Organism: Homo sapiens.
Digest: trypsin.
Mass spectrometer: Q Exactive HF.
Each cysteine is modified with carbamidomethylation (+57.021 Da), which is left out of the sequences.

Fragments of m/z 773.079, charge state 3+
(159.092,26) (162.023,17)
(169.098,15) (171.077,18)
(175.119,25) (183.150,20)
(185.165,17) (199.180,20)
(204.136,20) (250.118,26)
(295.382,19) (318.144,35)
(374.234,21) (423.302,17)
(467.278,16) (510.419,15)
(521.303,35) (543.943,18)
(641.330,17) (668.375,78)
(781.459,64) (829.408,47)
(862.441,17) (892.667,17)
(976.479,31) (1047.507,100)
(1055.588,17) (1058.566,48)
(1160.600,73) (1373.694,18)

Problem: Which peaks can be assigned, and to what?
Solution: 204.136 [y2] | 374.234 [y3] | 521.303 [y4] | 668.375 [y5] | 781.459 [y6] | 829.408 [b7] | 976.479 [b8] | 1047.507 [b9] | 1058.566 [y8] | 1160.600 [b10] | 1373.694 [b12]

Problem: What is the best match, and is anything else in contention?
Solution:
#1 ELDRDTVFALVNYIFFK(+42.01)GK | very likely

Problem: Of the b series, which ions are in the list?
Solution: b7, b8, b9, b10 and b12.